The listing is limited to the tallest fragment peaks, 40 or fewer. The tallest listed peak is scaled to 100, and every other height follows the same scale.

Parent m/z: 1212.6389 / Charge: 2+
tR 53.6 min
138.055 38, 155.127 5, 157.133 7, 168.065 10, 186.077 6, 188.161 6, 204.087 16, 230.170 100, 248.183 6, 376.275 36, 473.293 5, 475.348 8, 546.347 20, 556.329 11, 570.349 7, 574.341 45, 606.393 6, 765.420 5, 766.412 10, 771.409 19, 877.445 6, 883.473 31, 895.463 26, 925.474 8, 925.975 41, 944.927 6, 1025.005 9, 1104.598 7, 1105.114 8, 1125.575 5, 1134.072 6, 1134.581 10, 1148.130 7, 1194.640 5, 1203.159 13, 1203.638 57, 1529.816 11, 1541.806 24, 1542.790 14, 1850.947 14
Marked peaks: 376.28 [y1], 475.35 [y2], 606.39 [y3], 766.41 [y4], 895.46 [y5], 1541.81 [y9], 771.41 [y9(2+)], 877.45 [y11(2+)], 1850.95 [y12], 925.98 [y12(2+)], 1104.60 [y13(2+)], 1148.13 [y14(2+)], 574.34 [b3], 883.47 [b6], 1529.82 [b10], 765.42 [b10(2+)], 1025.01 [b14(2+)], 556.33 [b3-H2O], 546.35 [a3], 1203.64 [prec-H2O(2+)], 473.29 [K(tmt)D internal], 230.17 [tag ion]
Match: ESK(tmt)PPDSSK(tmt)DEC(cam)MVK(tmt)
Probability correct: 0.99
Close rivals: none
Mods: a TMT 6/10/11-plex tag on K3, a TMT 6/10/11-plex tag on K9, carbamidomethylation on C12 and a TMT 6/10/11-plex tag on K15; Chemical formula: C94[13C]12H177N22[15N]3O34S2; Mass error: -0.5 ppm; Explained intensity: 74%; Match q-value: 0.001; Protein: Serotransferrin (TF, Q29443); Observed mass: 2423.263 Da; Residues the ladder does not order: P5-D6, S7-D10

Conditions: Sampled organism(s): Bos taurus. Naturally occurring bovine mastitis was studied by quantifying milk and serum proteome changes in healthy cows, cows with subclinical mastitis and cows with clinical mastitis. Samples from individual cows were TMT sixplex labelled together with a pooled internal standard and analysed by shotgun LC-MS/MS; these runs are the serum sets. Conditions of this sample: material: serum. Proteins were cut into peptides with trypsin. Spectrometer: Q Exactive.